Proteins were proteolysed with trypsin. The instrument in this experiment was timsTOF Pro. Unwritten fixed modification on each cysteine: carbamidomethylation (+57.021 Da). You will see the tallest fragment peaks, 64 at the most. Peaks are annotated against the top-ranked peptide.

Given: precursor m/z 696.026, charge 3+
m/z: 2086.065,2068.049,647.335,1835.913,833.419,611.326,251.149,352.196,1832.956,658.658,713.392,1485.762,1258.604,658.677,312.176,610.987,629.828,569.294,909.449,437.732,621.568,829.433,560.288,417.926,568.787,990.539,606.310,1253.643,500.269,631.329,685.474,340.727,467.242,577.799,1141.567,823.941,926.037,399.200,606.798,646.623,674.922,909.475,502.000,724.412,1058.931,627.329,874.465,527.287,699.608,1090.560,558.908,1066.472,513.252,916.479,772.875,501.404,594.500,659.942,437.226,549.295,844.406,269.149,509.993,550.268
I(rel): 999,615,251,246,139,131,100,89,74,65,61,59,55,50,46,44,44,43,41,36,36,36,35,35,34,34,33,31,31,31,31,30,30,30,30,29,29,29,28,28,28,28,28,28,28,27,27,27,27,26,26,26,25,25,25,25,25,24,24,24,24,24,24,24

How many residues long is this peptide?
It has 18 residues.

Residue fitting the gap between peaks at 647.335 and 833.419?
With a residue mass of 186.079, tryptophan (W) matches the gap of 186.084.

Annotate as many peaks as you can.
312.18 y2
647.34 y5
833.42 y6
1090.56 y9
629.83 y11^2
1835.91 y16
251.15 b2
352.20 b3
713.39 b6
549.30 b10^2
577.80 b11^2
1253.64 b12
627.33 b12^2
909.45 y16-H2O^2
568.79 b11-H2O^2
2086.07 precursor
569.29 b11-H2O^2 M+1

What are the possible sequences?
* IHTFTIDPATGVWPTHHR (confidence 99%)